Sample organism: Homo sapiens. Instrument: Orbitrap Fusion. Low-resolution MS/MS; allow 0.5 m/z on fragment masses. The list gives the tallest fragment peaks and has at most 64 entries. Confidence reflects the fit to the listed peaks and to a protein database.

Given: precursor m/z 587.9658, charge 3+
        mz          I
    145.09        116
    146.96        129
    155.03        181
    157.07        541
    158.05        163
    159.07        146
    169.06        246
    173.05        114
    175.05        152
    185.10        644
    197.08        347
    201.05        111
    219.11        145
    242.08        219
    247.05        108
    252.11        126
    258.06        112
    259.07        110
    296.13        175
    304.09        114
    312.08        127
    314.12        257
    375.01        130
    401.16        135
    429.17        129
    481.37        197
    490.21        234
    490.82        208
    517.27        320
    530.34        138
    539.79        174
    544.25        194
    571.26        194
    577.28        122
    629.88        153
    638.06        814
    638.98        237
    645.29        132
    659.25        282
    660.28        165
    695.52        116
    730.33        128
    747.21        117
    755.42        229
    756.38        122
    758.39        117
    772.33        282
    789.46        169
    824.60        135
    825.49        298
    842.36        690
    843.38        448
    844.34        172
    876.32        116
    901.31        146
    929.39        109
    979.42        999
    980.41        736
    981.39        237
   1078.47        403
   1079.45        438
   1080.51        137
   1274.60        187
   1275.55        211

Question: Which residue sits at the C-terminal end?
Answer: It is arginine (R).

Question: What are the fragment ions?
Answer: {"314.12": "y2 +ER[+10.0083]", "571.26": "y4 +QE", "755.42": "y6 +AL", "842.36": "y7 +S", "979.42": "y8 +H", "490.21": "y8^2", "1274.60": "y11 +PVV", "638.06": "y11^2", "695.52": "y12^2 +D", "242.08": "b3 +IAG", "296.13": "y2-H2O", "481.37": "y8-H2O^2", "157.07": "a2", "185.10": "y1 or b2", "539.79": "y9^2 or b11^2", "789.46": "y14^2 or b15^2", "1078.47": "y9 or b11", "756.38": "y6 isotope", "843.38": "y7 isotope", "980.41": "y8 isotope"}

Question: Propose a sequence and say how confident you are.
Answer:
- IAGMDPVVHSALQEER[+10.0083] [99%]

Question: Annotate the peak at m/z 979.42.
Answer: The peak at m/z 979.42 is the ion y8, which here means the last 8 residues (HSALQEER), charge 1+.

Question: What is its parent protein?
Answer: 4'-phosphopantetheine phosphatase (PANK4, Q9NVE7), residues 672 to 687.

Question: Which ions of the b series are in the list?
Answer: b3.